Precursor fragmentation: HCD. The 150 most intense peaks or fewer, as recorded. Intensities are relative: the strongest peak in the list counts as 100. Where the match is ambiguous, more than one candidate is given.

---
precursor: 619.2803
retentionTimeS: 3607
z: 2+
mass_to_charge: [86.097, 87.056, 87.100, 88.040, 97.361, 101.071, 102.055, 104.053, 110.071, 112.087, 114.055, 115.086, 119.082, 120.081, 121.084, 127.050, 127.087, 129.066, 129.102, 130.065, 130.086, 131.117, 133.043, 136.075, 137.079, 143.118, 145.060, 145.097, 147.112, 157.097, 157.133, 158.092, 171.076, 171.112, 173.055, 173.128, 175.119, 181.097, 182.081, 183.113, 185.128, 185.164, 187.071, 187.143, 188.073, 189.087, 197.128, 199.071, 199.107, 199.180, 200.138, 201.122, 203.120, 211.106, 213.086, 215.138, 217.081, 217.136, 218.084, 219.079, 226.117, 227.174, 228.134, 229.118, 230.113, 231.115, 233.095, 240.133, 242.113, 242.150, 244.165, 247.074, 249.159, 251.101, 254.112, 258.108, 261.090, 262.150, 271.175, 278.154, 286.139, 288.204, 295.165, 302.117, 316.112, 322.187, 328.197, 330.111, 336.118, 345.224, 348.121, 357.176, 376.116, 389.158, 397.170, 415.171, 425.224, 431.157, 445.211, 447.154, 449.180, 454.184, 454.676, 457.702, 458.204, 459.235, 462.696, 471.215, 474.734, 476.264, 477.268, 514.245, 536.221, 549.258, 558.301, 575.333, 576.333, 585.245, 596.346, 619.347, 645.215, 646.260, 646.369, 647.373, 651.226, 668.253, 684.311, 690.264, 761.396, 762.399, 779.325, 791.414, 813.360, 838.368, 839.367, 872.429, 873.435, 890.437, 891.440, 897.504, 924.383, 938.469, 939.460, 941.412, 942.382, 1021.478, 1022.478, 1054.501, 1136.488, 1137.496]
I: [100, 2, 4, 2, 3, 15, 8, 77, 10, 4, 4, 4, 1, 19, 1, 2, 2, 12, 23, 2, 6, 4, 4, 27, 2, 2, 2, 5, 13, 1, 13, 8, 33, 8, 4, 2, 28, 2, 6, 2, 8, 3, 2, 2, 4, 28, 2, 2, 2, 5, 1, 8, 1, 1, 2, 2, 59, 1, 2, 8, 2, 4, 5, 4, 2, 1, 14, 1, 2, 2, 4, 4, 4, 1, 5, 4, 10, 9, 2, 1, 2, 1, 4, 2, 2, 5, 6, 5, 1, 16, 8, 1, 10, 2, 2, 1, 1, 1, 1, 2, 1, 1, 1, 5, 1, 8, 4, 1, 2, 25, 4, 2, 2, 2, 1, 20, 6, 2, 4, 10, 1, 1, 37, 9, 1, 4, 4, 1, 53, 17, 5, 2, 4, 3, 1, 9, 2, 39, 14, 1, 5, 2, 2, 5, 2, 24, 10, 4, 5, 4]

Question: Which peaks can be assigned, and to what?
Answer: y1 +R (175.119) | y2 +L (288.204) | y3 +G (345.224) | y4 +M (476.264) | y5 +V (575.333) | y6 +A (646.369) | y7 +D (761.396) | y8 +E (890.437) | y9 +M (1021.478) | b2 +TD (217.081) | b3 +M (348.121) | y1-NH3 (158.092) | y2-NH3 (271.175) | y3-NH3 (328.197) | y4-NH3 (459.235) | y5-NH3 (558.301) | y8-H2O (872.429) | b2-H2O (199.071) | b3-H2O (330.111) | b6-H2O (645.215) | a2 (189.087) | internal-AV-CO (143.118) | internal-AV (171.112) | internal-DA (187.071) | internal-VM-CO (203.120) | internal-DM-CO (219.079) | internal-VM (231.115) | internal-ME-CO (233.095) | internal-DM (247.074) | internal-ME (261.090) | internal-DAV (286.139) | internal-EDA (316.112) | internal-DME (376.116) | internal-MEDA (447.154) | imm(L/I) (86.097) | imm(D) (88.040) | imm(E) (102.055) | imm(M) (104.053) | imm(R-NH3) (112.087) | imm(L/I)+i (87.100) | b2+i (218.084) | y4+i (477.268) | y5+i (576.333) | y6+i (647.373) | y7+i (762.399) | y8-H2O+i (873.435) | y8+i (891.440) | y9+i (1022.478)

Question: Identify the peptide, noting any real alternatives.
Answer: TDMEDAVMGLR
Confidence in the match: high

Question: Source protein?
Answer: von Willebrand factor (VWF, P04275), residues 2454 to 2464.

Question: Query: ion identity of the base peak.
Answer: Ion imm(L/I) is the peak at m/z 86.097: the immonium ion of leucine or isoleucine.

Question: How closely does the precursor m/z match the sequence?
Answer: From the calculated m/z, 619.2812, an error of -1.5 ppm follows.

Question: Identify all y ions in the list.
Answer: y1, y2, y3, y4, y5, y6, y7, y8 and y9.